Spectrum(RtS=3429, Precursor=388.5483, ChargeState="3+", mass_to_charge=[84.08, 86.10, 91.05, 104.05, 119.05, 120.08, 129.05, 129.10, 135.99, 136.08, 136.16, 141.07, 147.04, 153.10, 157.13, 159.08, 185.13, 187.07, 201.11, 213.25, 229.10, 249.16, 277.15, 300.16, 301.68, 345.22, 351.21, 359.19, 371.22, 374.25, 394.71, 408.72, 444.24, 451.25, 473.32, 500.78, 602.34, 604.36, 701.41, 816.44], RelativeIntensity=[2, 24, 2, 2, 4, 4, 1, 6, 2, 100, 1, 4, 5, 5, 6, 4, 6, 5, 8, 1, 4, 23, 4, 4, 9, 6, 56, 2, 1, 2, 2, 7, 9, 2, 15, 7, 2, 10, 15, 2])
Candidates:
  YLADPMKARV - confident, 99%
Modifications: none; Formula: C52H86N14O14S; Intensity explained: 85%; Backbone bonds with an ion: 7 of 9; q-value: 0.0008; Organism: Homo sapiens; Measured neutral mass: 1162.623 Da
Fragment ions: 136.08 is immonium Y | 351.21 is y6(2+) | 86.10 is immonium L/I | 249.16 is a2 | 473.32 is y4 | 701.41 is y6 | 604.36 is y5 | 444.24 is y8(2+) | 201.11 is int(PM-CO) | 408.72 is y7(2+) | 500.78 is y9(2+) | 345.22 is y3 | 185.13 is int(LA) | 157.13 is int(LA-CO) | 187.07 is int(AD) | 277.15 is b2 | 229.10 is int(PM) | 159.08 is int(AD-CO) | 300.16 is int(LAD) | 816.44 is y7 | 104.05 is immonium M | 84.08 is immonium K-NH3

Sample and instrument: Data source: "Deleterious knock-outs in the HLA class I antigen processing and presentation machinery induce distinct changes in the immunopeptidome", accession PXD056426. The sample comes from Homo sapiens. HLA-I complexes immunoprecipitated with cross-linked W6/32 antibody from 10^8 cells, C18 desalting, iRT spike-in; Easy-nLC 1200 with 450 mm C18 column, 120 min gradient, Q Exactive HF-X, DDA Top20 and DIA. Conditions of this sample: strain: HAP1; material: cultured cells; extract: HLA class I immunopeptides (W6/32 immunoprecipitation). Enzyme: none (no digestion step). Fragmentation was carried out by HCD.